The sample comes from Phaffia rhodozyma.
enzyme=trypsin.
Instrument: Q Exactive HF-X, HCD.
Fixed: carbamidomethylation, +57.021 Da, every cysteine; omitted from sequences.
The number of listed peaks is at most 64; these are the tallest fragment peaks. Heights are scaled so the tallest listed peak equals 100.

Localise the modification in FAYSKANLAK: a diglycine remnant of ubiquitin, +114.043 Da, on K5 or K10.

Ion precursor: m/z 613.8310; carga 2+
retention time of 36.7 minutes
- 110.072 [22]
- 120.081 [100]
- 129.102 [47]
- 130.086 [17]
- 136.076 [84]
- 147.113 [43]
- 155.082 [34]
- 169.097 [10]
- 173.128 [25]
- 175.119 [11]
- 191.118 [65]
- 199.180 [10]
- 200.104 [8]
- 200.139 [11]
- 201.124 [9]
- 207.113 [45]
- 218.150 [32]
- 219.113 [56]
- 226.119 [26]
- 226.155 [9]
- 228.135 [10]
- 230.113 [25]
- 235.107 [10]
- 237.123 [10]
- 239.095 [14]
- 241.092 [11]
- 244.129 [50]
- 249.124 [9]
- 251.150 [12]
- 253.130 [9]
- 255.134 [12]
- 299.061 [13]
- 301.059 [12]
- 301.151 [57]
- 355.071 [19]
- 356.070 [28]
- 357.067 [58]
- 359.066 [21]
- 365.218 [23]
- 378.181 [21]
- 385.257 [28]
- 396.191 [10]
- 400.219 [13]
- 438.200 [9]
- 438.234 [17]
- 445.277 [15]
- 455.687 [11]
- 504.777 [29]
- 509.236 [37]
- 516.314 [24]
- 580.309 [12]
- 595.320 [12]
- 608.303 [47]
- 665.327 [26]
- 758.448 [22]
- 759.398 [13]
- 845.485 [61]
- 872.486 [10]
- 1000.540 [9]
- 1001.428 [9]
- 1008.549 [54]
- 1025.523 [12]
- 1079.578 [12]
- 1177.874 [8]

The fragment evidence, y1+ at 147.113, y2+ at 218.150 and y5+ at 516.314, agrees with K5 but not with K10. The answer is K5, corresponding to FAYSK[GG]ANLAK.

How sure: 0.99
Marked peaks: 147.113 [y1+]; 218.150 [y2+]; 445.277 [y4+]; 516.314 [y5+]; 758.448 [y6+]; 845.485 [y7+]; 1008.549 [y8+]; 504.777 [y8++]; 1079.578 [y9+]; 219.113 [b2+]; 129.102 [y1-H2O+]; 130.086 [y1-NH3+]; 200.139 [y2-H2O+]; 201.124 [y2-NH3+]; 191.118 [a2+]; 120.081 [F immonium]; 136.076 [Y immonium]